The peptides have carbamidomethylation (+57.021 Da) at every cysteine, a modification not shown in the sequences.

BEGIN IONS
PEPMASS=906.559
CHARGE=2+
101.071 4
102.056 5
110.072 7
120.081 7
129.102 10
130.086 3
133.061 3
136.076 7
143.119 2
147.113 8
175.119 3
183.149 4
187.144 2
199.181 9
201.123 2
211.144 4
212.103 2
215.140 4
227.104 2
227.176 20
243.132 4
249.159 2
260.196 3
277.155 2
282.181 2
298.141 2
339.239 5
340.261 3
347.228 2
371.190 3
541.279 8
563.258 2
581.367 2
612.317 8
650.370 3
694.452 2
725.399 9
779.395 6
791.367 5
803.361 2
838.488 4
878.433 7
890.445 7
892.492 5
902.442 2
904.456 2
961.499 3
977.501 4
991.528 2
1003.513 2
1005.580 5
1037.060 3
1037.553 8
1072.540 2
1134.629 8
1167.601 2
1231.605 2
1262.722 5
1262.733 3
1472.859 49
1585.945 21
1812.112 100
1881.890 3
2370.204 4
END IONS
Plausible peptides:
* LILPLKEILETTTSLK [99%]
Modifications: none
Theoretical neutral mass: 1811.1020 Da
Intensity explained: 62%
Source protein: UTP20 small subunit processome component (UTP20, A0A8V0YC22)
Location: 1993-2008
Species: Gallus gallus
Neutral mass: 1811.103 Da
Order taken from the database: P4-L5, L9-E10
Annotated peaks: 1812.112 [prec] | 1472.859 [y13] | 1585.945 [y14] | 227.176 [b2] | 129.102 [y1-18] | 199.181 [a2] | 1134.629 [y10] | 147.113 [y1] | 1262.722 [y11] | 892.492 [y8] | 102.056 [imm. E] | 1005.580 [y9] | 339.239 [internal PLK] | 130.086 [y1-17] | 340.261 [b3] | 260.196 [y2] | 650.370 [y6] | 347.228 [y3] | 694.452 [internal PLKEIL] | 581.367 [internal PLKEI]

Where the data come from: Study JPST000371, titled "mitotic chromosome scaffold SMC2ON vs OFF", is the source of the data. Sample species: Gallus gallus. Conditions of this sample: material: mitotic chromosome scaffold; silac mix: SMC2 on versus SMC2 off. The peptides result from digestion with trypsin. Instrument = LTQ Orbitrap Velos.